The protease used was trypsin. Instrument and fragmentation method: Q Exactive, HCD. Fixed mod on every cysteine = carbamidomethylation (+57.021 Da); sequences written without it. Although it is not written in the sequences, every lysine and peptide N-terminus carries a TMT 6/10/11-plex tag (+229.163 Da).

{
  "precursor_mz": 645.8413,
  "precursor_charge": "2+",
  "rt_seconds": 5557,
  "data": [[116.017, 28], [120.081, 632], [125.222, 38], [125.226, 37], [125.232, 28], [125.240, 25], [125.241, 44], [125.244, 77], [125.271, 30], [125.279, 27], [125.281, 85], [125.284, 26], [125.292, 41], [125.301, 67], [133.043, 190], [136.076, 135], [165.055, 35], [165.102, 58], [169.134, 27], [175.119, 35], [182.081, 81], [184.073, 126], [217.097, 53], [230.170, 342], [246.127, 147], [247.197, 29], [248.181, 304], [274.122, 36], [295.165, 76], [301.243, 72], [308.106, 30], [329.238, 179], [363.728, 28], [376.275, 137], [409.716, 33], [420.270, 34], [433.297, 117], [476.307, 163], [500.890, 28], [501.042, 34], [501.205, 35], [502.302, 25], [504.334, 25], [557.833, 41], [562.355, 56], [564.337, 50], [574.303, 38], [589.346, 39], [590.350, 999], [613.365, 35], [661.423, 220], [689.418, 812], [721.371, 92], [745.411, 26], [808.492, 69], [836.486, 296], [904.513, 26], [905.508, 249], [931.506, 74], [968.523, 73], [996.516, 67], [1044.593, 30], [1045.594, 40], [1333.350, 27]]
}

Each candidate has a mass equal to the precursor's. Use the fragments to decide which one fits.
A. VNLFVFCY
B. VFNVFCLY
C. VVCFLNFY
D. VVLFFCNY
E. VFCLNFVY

Option: B; peptide: VFNVFCLY. The number of matched b and y ions is 2 for A, 8 for B, 2 for C, 2 for D and 3 for E.

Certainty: 99%
Fragment annotation: 182.081 y(1); 295.165 y(2); 329.238 b(1); 476.307 b(2); 590.350 b(3); 689.418 b(4); 836.486 b(5); 996.516 b(6); 301.243 a(1); 562.355 a(3); 661.423 a(4); 808.492 a(5); 968.523 a(6); 246.127 int CL-CO; 274.122 int CL; 308.106 int FC; 120.081 immonium F; 133.043 immonium C(cam); 136.076 immonium Y; 230.170 cleaved tag